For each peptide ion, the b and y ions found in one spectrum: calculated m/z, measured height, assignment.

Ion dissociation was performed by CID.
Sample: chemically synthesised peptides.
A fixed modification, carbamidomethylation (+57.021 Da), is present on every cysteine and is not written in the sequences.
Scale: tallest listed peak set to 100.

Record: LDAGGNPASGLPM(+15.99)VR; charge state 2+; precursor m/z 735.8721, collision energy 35
274.1874	1	y2
300.1554	3	b3
357.1768	2	b4
414.1983	2	b5
472.2551	5	y9++
518.2755	100	y4
528.2413	22	b6
529.2766	5	y10++
586.2980	4	y12++
621.8166	27	y13++
625.2940	2	b7
631.3596	8	y5
679.3301	8	y14++
688.3810	31	y6
696.3311	10	b8
775.4131	24	y7
783.3632	10	b9
840.3846	6	b10
846.4502	6	y8
943.5030	100	y9
953.4687	48	b11
1050.5215	1	b12
1057.5459	6	y10
1114.5674	4	y11
1171.5889	3	y12
1197.5569	1	b13
1296.6252	5	b14

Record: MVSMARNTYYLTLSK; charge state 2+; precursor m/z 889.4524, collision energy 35
318.1482	3	b3
347.2289	22	y3
395.6886	2	b7++
444.2473	2	y7++
446.2124	2	b8++
448.2766	41	y4
449.1887	9	b4
494.7711	2	y8++
520.2258	2	b5
527.7441	4	b9++
551.7926	3	y9++
561.3607	28	y5
609.2758	16	b10++
629.8431	12	y10++
665.8177	8	b11++
676.3269	14	b6
716.3416	33	b12++
724.4240	34	y6
730.8820	8	y12++
772.8836	9	b13++
774.3979	28	y13++
790.3698	13	b7
816.3997	24	b14++
823.9322	5	y14++
891.4175	4	b8
988.5350	12	y8
1054.4808	68	b9
1102.5779	11	y9
1217.5442	73	b10
1258.6790	6	y10
1329.7162	6	y11
1330.6283	100	b11
1431.6759	59	b12
1544.7600	70	b13
1547.7887	7	y13
1631.7920	29	b14

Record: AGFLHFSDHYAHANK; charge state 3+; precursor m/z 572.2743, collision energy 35
235.1295	1	y4++
261.1557	5	y2
276.1343	17	b3
332.1928	6	y3
352.1797	4	y6++
389.2183	5	b4
420.7092	28	y7++
469.2518	14	y4
478.2227	2	y8++
506.7354	30	b9++
521.7387	14	y9++
526.2772	16	b5
540.2889	34	y5
588.2671	18	b10++
595.2729	39	y10++
623.7856	17	b11++
663.8024	100	y11++
673.3456	14	b6
692.3151	18	b12++
703.3522	29	y6
720.3444	49	y12++
727.8336	18	b13++
760.3777	2	b7
784.8551	62	b14++
793.8786	39	y13++
822.3893	10	y14++
840.4111	5	y7
875.4046	25	b8
1012.4636	6	b9
1042.4701	4	y9
1189.5385	2	y10
1246.5640	2	b11

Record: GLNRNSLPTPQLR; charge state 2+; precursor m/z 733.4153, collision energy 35
288.2030	1	y2
412.7531	2	y7++
441.2568	6	b4
513.3143	15	y4
555.2997	7	b5
589.8174	2	b11++
591.3411	2	y10++
614.3621	4	y5
642.3318	5	b6
646.3595	1	b12++
648.3625	6	y11++
704.9046	7	y12++
711.4148	100	y6
755.4158	22	b7
824.4988	10	y7
911.5309	11	y8
953.5163	19	b9
1025.5739	17	y9
1178.6277	4	b11
1291.7117	11	b12

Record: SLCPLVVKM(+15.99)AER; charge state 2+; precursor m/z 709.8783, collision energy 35
361.1540	16	b3
375.1987	3	y3
458.2068	8	b4
481.2786	3	y8++
522.2341	14	y4
529.8050	65	y9++
571.2908	5	b5
609.8203	100	y10++
650.3290	24	y5
666.3623	11	y11++
670.3593	16	b6
749.3975	43	y6
769.4277	5	b7
848.4658	19	y7
897.5226	3	b8
961.5499	5	y8
1044.5580	3	b9
1058.6027	95	y9
1218.6333	8	y10
1244.6377	5	b11

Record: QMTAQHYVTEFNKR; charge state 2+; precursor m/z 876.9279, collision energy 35
564.3253	40	y4
597.3067	20	y9++
697.3086	20	b6
747.3784	60	y12++
794.4155	80	y6
860.3719	60	b7
893.4839	80	y7
1056.5472	100	y8
1193.6062	80	y9